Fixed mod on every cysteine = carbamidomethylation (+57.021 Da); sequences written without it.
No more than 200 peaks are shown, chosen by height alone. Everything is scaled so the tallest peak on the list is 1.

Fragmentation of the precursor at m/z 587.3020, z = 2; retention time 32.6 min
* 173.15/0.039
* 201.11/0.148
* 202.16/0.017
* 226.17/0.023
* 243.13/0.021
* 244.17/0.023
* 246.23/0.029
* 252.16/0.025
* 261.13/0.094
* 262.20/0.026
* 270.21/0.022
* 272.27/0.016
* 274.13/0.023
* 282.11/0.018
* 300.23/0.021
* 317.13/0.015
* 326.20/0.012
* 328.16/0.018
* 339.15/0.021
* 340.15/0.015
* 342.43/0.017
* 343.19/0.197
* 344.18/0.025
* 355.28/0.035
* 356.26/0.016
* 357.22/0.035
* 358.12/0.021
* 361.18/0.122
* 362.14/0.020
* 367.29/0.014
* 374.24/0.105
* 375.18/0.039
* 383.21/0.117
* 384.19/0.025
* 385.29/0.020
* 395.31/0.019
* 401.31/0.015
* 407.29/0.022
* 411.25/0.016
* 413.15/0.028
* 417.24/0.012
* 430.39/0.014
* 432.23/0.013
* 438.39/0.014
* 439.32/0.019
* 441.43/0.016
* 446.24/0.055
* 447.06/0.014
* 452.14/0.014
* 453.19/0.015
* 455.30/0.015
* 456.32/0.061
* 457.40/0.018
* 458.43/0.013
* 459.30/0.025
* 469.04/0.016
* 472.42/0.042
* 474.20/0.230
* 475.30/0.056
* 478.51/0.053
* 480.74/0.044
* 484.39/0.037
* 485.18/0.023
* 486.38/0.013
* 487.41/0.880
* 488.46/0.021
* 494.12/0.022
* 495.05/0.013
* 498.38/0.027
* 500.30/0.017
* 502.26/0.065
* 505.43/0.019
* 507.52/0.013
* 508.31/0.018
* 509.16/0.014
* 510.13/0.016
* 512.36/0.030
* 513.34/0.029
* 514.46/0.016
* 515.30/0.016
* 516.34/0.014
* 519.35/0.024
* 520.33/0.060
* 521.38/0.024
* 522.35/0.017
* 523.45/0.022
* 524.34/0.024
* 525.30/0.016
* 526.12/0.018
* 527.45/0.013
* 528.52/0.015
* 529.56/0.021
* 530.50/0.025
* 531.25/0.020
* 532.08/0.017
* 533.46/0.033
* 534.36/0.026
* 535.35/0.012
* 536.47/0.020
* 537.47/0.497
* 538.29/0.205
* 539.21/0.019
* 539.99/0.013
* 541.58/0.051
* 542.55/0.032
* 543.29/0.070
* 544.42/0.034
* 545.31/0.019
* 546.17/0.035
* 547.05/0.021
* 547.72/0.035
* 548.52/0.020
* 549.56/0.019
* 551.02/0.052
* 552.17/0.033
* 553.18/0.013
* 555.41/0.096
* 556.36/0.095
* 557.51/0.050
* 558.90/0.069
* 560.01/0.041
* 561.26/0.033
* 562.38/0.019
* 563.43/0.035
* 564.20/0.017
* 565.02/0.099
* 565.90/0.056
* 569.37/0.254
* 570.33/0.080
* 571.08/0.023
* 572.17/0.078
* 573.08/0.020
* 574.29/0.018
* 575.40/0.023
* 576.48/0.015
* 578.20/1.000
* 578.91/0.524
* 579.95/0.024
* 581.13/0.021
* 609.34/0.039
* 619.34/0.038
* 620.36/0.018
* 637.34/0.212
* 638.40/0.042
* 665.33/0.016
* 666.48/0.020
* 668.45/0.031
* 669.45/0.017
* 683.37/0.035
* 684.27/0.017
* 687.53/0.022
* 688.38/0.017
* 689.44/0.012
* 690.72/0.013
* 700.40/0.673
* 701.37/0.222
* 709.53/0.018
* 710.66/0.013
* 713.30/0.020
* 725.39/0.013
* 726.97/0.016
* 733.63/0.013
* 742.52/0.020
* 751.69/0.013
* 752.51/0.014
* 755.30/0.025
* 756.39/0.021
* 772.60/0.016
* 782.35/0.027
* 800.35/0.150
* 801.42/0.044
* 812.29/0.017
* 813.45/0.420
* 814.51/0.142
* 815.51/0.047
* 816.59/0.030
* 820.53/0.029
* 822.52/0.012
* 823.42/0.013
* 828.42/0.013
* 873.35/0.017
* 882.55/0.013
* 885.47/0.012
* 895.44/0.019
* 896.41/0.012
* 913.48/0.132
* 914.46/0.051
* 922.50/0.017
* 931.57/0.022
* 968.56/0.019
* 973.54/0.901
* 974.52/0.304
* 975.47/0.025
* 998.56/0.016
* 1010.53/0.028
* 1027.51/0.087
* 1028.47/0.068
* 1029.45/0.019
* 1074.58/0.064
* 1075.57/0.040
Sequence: VTCIYYLNK (near certain)
Modified residues: only the fixed ones
Chemical formula: C54H84N12O15S
Calculated monoisotopic mass: 1172.5900 Da
Share of listed intensity explained: 61%
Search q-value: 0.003
Order taken from the database: none
Peak assignments: 261.13 y(2); 374.24 y(3); 537.47 y(4); 700.40 y(5); 813.45 y(6); 973.54 y(7); 487.41 y(7)++; 1074.58 y(8); 201.11 b(2); 361.18 b(3); 474.20 b(4); 637.34 b(5); 800.35 b(6); 913.48 b(7); 1027.51 b(8); 243.13 y(2)-H2O; 244.17 y(2)-NH3; 357.22 y(3)-NH3; 520.33 y(4)-NH3; 683.37 y(5)-NH3; 343.19 b(3)-H2O; 456.32 b(4)-H2O; 619.34 b(5)-H2O; 782.35 b(6)-H2O; 173.15 a(2); 578.20 precursor-H2O++; 362.14 b(3) 13C; 457.40 b(4)-H2O 13C; 475.30 b(4) 13C; 521.38 y(4)-NH3 13C; 538.29 y(4) 13C; 620.36 b(5)-H2O 13C; 638.40 b(5) 13C; 684.27 y(5)-NH3 13C; 701.37 y(5) 13C; 801.42 b(6) 13C; 814.51 y(6) 13C; 914.46 b(7) 13C; 974.52 y(7) 13C; 1028.47 b(8) 13C; 1075.57 y(8) 13C

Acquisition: Conditions of this sample: run type: standard; material: synthetic tryptic peptide pool. Spectra were recorded on Orbitrap Fusion ETD using CID fragmentation. The fragment scans are low resolution (about ±0.5 m/z). Origin: chemical peptide synthesis.